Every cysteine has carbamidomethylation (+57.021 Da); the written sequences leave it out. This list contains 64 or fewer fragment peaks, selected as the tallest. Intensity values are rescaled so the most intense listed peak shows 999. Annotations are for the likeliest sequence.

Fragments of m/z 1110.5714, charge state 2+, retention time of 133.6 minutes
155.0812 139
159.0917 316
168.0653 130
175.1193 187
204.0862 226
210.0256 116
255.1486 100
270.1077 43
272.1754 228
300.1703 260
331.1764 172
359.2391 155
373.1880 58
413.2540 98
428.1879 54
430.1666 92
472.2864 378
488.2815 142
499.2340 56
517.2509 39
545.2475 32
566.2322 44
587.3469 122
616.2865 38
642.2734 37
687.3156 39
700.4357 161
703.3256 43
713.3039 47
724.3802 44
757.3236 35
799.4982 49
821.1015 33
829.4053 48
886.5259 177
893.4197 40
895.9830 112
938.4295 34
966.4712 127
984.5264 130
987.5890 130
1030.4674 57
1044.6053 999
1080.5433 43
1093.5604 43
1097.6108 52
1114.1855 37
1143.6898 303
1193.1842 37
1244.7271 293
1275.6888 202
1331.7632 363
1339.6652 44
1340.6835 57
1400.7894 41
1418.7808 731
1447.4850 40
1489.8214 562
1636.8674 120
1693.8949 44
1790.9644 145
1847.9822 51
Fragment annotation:
175.1193: y(1)
359.2391: y(3)
488.2815: y(4)
587.3469: y(5)
700.4357: y(6)
799.4982: y(7)
886.5259: y(8)
987.5890: y(9)
1044.6053: y(10)
1143.6898: y(11)
1244.7271: y(12)
1331.7632: y(13)
1418.7808: y(14)
1489.8214: y(15)
1636.8674: y(16)
1693.8949: y(17)
1790.9644: y(18)
895.9830: y(18)²⁺
1847.9822: y(19)
430.1666: b(4)
1400.7894: y(14)-H2O
566.2322: b(6)-H2O
713.3039: b(7)-H2O
155.0812: int. GP
373.1880: int. PGFA
159.0917: imm W
Possible peptides: {"DAWGPGFASSTVGTSVLVELAR": "near certain, 99%"}
Elemental formula: C99H154N26O32 | Intensity explained: 64% | Source protein: Transferrin receptor protein 1 (tfr1a, A0A1S3QWQ7) | Organism: Salmo salar | Precursor neutral mass: 2219.128 Da

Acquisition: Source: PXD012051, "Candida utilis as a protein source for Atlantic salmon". The material is from Salmo salar. Conditions of this sample: material: blood plasma. Proteins were cut into peptides with trypsin. Acquisition instrument: Q Exactive.